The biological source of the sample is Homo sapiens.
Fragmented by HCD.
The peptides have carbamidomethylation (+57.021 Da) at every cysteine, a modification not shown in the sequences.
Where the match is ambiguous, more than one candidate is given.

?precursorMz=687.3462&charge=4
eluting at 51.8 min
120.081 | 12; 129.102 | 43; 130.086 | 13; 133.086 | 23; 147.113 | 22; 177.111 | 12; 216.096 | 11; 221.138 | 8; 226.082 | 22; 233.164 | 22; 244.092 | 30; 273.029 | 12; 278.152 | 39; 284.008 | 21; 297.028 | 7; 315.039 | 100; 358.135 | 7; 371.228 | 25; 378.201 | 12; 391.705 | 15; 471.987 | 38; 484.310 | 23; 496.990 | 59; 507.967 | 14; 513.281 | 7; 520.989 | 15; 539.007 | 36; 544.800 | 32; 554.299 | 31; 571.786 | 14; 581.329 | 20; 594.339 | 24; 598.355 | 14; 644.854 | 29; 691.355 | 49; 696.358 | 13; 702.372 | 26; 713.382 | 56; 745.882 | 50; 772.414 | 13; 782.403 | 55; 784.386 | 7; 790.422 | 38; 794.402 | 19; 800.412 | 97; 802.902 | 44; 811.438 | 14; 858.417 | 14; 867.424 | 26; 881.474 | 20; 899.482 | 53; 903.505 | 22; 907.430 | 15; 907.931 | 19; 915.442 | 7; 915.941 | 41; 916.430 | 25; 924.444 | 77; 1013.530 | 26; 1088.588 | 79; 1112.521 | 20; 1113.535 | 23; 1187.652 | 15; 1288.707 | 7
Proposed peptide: KIELNDSVNENSDTVGQIVHYIMK
Probability: 0.99
Could also be: n/a
Molecular formula: C118H192N32O41S | Theoretical neutral mass: 2745.3643 Da | Backbone bonds with an ion: 20 of 23 | Precursor neutral mass: 2745.356 Da
Ions assigned: 129.102 -> y1-H2O, 130.086 -> y1-NH3, 147.113 -> y1, 177.111 -> b3-H2O++, 216.096 -> int. NE-CO, 226.082 -> int. NE-H2O, 244.092 -> int. NE, 278.152 -> y2, 358.135 -> int. NEN, 371.228 -> b3, 391.705 -> b7-H2O++, 484.310 -> b4, 513.281 -> int. IVHY, 544.800 -> y9++, 554.299 -> y4, 571.786 -> b10++, 581.329 -> b5-NH3, 594.339 -> y10++, 598.355 -> b5, 644.854 -> y11++, 691.355 -> y5, 696.358 -> b6-NH3, 702.372 -> y12++, 713.382 -> b6, 745.882 -> y13++, 772.414 -> a7, 782.403 -> b7-H2O, 790.422 -> y6, 794.402 -> y14-NH3++, 800.412 -> b7, 802.902 -> y14++, 858.417 -> b16++, 867.424 -> y15++, 881.474 -> b8-H2O, 899.482 -> b8, 903.505 -> y7, 915.442 -> y16-H2O++, 915.941 -> y16-NH3++, 924.444 -> y16++, 1013.530 -> b9, 1088.588 -> y9, 1187.652 -> y10, 1288.707 -> y11